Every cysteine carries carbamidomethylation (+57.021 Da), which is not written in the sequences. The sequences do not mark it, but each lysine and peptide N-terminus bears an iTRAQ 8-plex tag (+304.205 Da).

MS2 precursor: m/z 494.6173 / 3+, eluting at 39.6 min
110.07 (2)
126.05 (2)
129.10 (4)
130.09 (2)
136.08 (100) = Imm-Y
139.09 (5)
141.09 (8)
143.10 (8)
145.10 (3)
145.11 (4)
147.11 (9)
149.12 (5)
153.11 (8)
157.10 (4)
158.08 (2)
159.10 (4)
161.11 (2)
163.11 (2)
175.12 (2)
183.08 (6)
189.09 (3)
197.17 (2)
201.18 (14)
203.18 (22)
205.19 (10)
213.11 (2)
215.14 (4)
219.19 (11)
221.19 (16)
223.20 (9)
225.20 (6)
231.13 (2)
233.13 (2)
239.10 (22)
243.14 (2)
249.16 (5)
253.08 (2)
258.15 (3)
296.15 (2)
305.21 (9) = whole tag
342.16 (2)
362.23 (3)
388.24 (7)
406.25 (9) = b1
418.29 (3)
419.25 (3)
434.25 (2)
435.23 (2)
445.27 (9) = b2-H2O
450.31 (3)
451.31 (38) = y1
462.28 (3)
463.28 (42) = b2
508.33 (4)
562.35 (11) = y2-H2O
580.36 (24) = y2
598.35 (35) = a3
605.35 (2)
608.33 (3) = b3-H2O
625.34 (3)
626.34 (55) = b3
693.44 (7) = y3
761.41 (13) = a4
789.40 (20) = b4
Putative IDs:
1) TGYYLEK (confidence 0.99)
PTMs: only the fixed ones
Chemical formula: C55[13C]14H108N14[15N]2O19
Calculated mass: 1480.8387 Da
Error: -5.8 ppm
Cleavages seen: 6 of 6
Measured neutral mass: 1480.830 Da

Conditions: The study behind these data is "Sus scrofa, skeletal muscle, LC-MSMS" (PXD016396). In terms of species, the sample is from Sus scrofa domesticus. Recorded for this sample: run type: fraction series; strain: Duroc x Landrace x Large White crossbred; material: longissimus dorsi skeletal muscle; multiplexed diets: control (1.31% lysine), lysine deficiency (0.83% lysine), lysine rescue, pooled reference; fraction: 12. The protease used was trypsin. The peptide ions were fragmented by HCD; the mass spectrometer was Orbitrap Fusion.